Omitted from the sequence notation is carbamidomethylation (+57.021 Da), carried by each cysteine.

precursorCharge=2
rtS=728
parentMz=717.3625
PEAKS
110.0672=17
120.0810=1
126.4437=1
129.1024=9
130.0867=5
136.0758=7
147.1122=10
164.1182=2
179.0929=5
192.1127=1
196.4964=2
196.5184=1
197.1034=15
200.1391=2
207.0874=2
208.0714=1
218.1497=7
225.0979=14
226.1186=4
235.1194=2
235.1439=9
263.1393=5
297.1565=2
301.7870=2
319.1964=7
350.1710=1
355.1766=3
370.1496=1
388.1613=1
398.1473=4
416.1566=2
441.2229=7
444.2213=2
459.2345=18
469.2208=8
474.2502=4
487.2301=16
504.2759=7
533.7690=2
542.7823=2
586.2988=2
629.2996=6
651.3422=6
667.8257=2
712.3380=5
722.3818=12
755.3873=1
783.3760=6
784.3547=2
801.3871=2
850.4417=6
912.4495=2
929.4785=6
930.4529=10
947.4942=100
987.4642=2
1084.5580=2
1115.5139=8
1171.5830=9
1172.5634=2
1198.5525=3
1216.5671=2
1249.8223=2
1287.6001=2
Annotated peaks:
120.0810 immonium F
129.1024 y1-H2O
130.0867 y1-NH3
136.0758 immonium Y
147.1122 y1
197.1034 int SH-CO
200.1391 y2-H2O
207.0874 int SH-H2O
218.1497 y2
225.0979 int SH
226.1186 int PQ
235.1194 int HP
235.1439 a2
263.1393 b2
297.1565 int PQA
319.1964 y3
350.1710 b3
370.1496 int YSH-H2O
388.1613 int YSH
444.2213 int PQAF
459.2345 a4
469.2208 b4-H2O
474.2502 y9++
487.2301 b4
504.2759 y5
533.7690 y10-H2O++
542.7823 y10++
586.2988 y11++
629.2996 int PQAFGQ
651.3422 y6
667.8257 y12++
712.3380 b6
722.3818 y7
755.3873 a7
783.3760 b7
850.4417 y8
929.4785 y9-H2O
930.4529 b8
947.4942 y9
987.4642 b9
1084.5580 y10
1115.5139 b10
1171.5830 y11
1198.5525 b11-H2O
1216.5671 b11
1287.6001 b12
Plausible peptides:
1. VYSHPQAFGQTAK | almost certain
PTMs: none
Chemical formula: C65H96N18O19
Calculated monoisotopic mass: 1432.7099 Da
Share of listed intensity explained: 86%
Bond coverage: 12 of 12
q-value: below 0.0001
Species: Sordaria macrospora
Measured neutral mass: 1432.710 Da

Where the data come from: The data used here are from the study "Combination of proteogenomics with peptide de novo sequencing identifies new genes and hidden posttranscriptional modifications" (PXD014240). This sample is of Sordaria macrospora origin. The sample: strain: R19027 (wild type); genotype: wild type; genome: PRJNA391581; material: mycelium; time: 7 days; medium: BMM liquid medium; method: trypsin digestion, pH 8. Proteins were proteolysed with trypsin.